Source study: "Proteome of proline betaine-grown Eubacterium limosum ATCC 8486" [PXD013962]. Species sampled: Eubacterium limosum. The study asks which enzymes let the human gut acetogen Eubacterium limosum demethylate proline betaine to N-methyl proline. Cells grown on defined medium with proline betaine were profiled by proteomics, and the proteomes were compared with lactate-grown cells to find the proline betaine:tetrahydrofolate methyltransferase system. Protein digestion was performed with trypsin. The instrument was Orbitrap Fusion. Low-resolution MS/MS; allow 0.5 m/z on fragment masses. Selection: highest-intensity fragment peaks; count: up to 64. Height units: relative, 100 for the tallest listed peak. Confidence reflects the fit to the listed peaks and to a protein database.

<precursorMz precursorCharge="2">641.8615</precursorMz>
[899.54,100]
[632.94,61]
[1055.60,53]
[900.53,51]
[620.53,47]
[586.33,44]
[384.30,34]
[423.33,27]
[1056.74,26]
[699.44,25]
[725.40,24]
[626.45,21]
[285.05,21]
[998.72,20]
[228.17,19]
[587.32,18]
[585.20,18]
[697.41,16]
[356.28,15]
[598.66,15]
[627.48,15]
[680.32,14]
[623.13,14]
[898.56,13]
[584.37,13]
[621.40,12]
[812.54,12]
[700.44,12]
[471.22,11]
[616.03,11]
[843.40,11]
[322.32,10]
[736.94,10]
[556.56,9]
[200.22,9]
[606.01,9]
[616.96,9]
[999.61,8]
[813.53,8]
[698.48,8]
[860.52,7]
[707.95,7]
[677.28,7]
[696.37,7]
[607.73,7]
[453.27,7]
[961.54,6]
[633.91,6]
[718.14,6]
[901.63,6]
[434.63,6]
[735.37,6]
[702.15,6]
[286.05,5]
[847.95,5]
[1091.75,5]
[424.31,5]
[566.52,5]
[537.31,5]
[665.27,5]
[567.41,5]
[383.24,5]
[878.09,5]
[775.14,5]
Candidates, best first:
1. NLGVSLIYTFR, probability 99%
Formula: C60H95N15O16
Monoisotopic mass: 1281.7081 Da
Precursor error: +0.3 ppm
Bond coverage: 8 of 10
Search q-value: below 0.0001
Neutral mass: 1281.708 Da
Residues the ladder does not order: N1-L2, F10-R11
Fragment matches: y7+ (899.54), parent-H2O++ (632.94), y9+ (1055.60), y7+ isotope (900.53), y4+ (586.33), b4+ (384.30), y3+ (423.33), y9+ isotope (1056.74), y5+ (699.44), b3+ (285.05), y8+ (998.72), b2+ (228.17), y4+ isotope (587.32), b7+ (697.41), a4+ (356.28), b6+ (584.37), y6+ (812.54), y5+ isotope (700.44), b5+ (471.22), b8-NH3+ (843.40), y2+ (322.32), a2+ (200.22), y8+ isotope (999.61), y6+ isotope (813.53), b7+ isotope (698.48), b8+ (860.52), b5-H2O+ (453.27), b9+ (961.54), b10-NH3+ (1091.75), y3+ isotope (424.31)